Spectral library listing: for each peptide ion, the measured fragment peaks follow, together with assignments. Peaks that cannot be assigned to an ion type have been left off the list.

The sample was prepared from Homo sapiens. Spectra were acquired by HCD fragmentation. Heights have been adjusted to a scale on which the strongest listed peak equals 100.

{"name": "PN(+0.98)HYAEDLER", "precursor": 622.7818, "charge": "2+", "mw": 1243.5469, "moz": [110.0717, 136.0762, 175.1198, 195.0770, 225.0984, 253.0958, 332.1362, 350.1463, 417.2477, 495.1993, 516.7425, 532.2767, 565.2498, 574.2593, 574.7598, 613.7831, 732.3516, 895.4193, 1032.4847], "i": [26, 9, 23, 11, 8, 6, 20, 11, 26, 6, 49, 9, 5, 7, 8, 35, 60, 100, 10], "ann": ["imm H", "imm Y", "y_1", "b_2-18", "int(N(+0.98)H-28)", "int(N(+0.98)H)", "b_3-18", "b_3", "y_3", "b_4-18", "y_8(2+)", "y_4", "y_9-18(2+)", "y_9(2+)", "y_9(2+) M+1", "prec-18(2+)", "y_6", "y_7", "y_8"]}
Confidence in the match: 99%

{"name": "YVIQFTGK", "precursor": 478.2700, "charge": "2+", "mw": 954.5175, "moz": [129.1030, 130.0868, 136.0763, 147.1134, 186.1243, 187.1084, 204.1352, 235.1450, 263.1400, 287.1707, 305.1831, 563.2817, 580.3102, 693.3957, 792.4605], "i": [28, 12, 64, 18, 6, 5, 29, 79, 23, 3, 42, 3, 44, 100, 14], "ann": ["y_1-18", "y_1-17", "imm Y", "y_1", "y_2-18", "y_2-17", "y_2", "a_2", "b_2", "y_3-18", "y_3", "y_5-17", "y_5", "y_6", "y_7"]}
Confidence in the match: 90%

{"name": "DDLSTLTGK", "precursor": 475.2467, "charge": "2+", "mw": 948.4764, "moz": [129.1028, 130.0865, 141.0661, 147.1132, 159.0770, 186.1246, 187.1081, 187.1448, 189.0878, 201.1241, 203.0670, 204.1350, 215.1400, 229.1194, 231.0619, 251.1557, 284.1613, 287.1723, 302.1715, 305.1828, 316.1511, 316.1883, 326.1349, 344.1462, 400.2574, 403.2208, 408.7281, 413.1678, 418.2674, 431.1775, 501.3033, 519.3154, 588.3376, 606.3475, 701.4240, 719.4319, 834.4557], "i": [6, 2, 1, 5, 3, 3, 1, 2, 2, 9, 29, 20, 4, 2, 39, 1, 8, 3, 3, 38, 4, 1, 2, 6, 2, 4, 1, 3, 14, 2, 3, 29, 8, 100, 4, 38, 2], "ann": ["y_1-18", "y_1-17", "int(TG-18)", "y_1", "int(TG)", "y_2-18", "y_2-17", "int(TL-28)", "int(ST)", "y_4-17(2+)", "a_2", "y_2", "int(TL)", "int(DL)", "b_2", "y_5-18(2+)", "int(LST-18)", "y_3-18", "int(LST)", "y_3", "a_3", "int(TLT)", "b_3-18", "b_3", "y_4-18", "int(STLT)", "y_8-18(2+)", "b_4-18", "y_4", "b_4", "y_5-18", "y_5", "y_6-18", "y_6", "y_7-18", "y_7", "y_8"]}
Confidence in the match: 99%

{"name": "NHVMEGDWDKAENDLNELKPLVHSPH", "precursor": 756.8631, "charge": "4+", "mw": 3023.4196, "moz": [110.0717, 156.0768, 159.0911, 235.0831, 235.1194, 252.1094, 253.1313, 334.1496, 340.1631, 351.1778, 393.7154, 457.7607, 465.1926, 477.2161, 482.2141, 611.2576, 752.6053, 752.8593, 753.1086, 768.4086, 783.3056, 786.4279, 821.3279, 821.8287, 892.0811, 906.9586, 914.5235, 925.1146, 999.4118, 1084.4221, 1138.6570, 1252.6866], "i": [26, 37, 11, 34, 34, 100, 59, 11, 18, 51, 16, 10, 9, 10, 10, 12, 25, 31, 36, 14, 13, 67, 9, 12, 13, 14, 12, 35, 16, 16, 19, 11], "ann": ["imm H", "y_1", "imm W", "b_2-17", "y_2-18", "b_2", "y_2", "b_3-17", "y_3", "b_3", "y_7(2+)", "y_8(2+)", "b_4-17", "y_4", "b_4", "b_5", "prec-17(4+)", "prec-17(4+) M+1", "prec-17(4+) M+2", "y_7-18", "b_7", "y_7", "b_14(2+)", "b_14(2+) M+1", "y_23(3+)", "y_16(2+)", "y_8", "y_24(3+)", "b_17(2+)", "b_9", "y_10-18", "y_11-18"]}
Confidence in the match: 99%